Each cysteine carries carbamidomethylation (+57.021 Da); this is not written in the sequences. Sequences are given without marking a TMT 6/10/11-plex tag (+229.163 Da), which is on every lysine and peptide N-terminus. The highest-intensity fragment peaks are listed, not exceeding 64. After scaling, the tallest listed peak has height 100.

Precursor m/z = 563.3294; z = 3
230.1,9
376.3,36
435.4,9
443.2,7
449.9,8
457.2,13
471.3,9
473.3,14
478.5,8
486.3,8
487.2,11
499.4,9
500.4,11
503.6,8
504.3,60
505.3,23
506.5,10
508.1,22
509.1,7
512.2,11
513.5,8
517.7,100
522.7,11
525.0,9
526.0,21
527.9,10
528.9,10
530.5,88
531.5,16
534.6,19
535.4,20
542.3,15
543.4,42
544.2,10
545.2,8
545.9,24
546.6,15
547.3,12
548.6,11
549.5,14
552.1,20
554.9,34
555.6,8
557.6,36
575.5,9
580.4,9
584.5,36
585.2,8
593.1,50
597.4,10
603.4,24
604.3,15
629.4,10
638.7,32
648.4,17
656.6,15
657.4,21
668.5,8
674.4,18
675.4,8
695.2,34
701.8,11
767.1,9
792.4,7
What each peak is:
- 376.3: y1 +K
- 504.3: y2 +Q
- 603.4: y3 +V
- 674.4: y4 +A
- 443.2: b6 2+
- 543.4: b8 2+ +EA
- 593.1: b9 2+ +V
- 486.3: y2-H2O
- 557.6: prec-H2O 3+
- 505.3: y2 isotope
- 675.4: y4 isotope
Peptide: ALADEREAVQK
Reliability: 0.70
Alternative assignments: something unlisted [0.30]

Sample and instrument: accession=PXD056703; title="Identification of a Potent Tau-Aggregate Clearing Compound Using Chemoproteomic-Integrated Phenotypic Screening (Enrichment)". Sample origin: Homo sapiens. Experimental condition: strain: SH-SY5Y; material: cell lysate; extract: streptavidin enrichment of probe-labelled proteins. Peptides were generated by digestion with trypsin. The mass spectrometer used was Orbitrap Fusion Lumos, with CID as the fragmentation method. Expect fragment mass errors of up to 0.5 m/z.